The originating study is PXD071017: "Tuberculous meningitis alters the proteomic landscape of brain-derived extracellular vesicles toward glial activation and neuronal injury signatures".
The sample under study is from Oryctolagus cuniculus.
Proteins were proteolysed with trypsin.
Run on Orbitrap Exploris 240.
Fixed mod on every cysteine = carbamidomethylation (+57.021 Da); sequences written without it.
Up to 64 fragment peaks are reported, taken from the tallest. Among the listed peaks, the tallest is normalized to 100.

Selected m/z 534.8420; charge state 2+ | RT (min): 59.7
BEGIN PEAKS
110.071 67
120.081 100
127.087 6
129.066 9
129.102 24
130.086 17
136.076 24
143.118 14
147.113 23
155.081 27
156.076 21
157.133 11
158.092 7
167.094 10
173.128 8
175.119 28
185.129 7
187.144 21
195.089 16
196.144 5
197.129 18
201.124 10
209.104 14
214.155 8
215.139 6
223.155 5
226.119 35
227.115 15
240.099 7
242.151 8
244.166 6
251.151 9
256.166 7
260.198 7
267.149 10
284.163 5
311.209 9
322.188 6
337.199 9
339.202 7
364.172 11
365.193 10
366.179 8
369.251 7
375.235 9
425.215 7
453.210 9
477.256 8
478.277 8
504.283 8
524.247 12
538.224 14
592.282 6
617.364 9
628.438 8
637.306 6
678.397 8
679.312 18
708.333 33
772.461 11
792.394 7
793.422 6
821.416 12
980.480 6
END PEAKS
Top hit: QGAAIIAALIK (0.90)
PTMs: none
Molecular formula: C49H89N13O13
Protein: D-ribitol-5-phosphate cytidylyltransferase (CRPPA, G1U4Y8)
Protein positions: 417-427
Organism: Oryctolagus cuniculus
Precursor neutral mass: 1067.669 Da
Fragment ions: 129.102 (y1-18) | 147.113 (y1) | 130.086 (y1-17) | 628.438 (y6) | 678.397 (b8-18) | 260.198 (y2) | 240.099 (b3-17) | 158.092 (a2)